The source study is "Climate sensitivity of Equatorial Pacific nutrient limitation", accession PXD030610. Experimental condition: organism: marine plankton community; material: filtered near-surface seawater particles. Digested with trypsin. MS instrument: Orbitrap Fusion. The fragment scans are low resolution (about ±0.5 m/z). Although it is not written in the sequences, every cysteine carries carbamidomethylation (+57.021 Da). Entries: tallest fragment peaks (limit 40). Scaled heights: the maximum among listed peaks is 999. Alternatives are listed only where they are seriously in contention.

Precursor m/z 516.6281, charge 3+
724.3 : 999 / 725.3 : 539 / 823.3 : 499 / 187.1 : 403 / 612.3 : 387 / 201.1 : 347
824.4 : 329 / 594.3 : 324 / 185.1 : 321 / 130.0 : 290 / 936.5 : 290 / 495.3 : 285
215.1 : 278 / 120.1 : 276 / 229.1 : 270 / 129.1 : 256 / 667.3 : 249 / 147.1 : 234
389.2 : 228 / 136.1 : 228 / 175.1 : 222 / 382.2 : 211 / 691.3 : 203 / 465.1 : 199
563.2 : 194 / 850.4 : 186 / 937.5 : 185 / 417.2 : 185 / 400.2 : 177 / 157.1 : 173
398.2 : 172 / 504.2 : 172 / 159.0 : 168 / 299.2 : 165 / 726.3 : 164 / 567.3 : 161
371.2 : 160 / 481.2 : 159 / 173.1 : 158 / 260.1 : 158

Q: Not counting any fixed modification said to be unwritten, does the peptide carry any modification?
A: No, there is none to report.

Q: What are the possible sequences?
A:
#1 TLGGALVLVGYDEIK, secure

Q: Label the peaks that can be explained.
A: y6 724.3; y6 13C 725.3; y7 823.3; a2 187.1; b7 612.3; y7 13C 824.4; b7-H2O 594.3; y1-NH3 130.0; y8 936.5; b6-H2O 495.3; b2 215.1; y1-H2O 129.1; y5 667.3; y1 147.1; y3 389.2; immonium Y 136.1; b5-H2O 382.2; y8 13C 937.5; b5 400.2; y4 504.2; y3-H2O 371.2; y2 260.1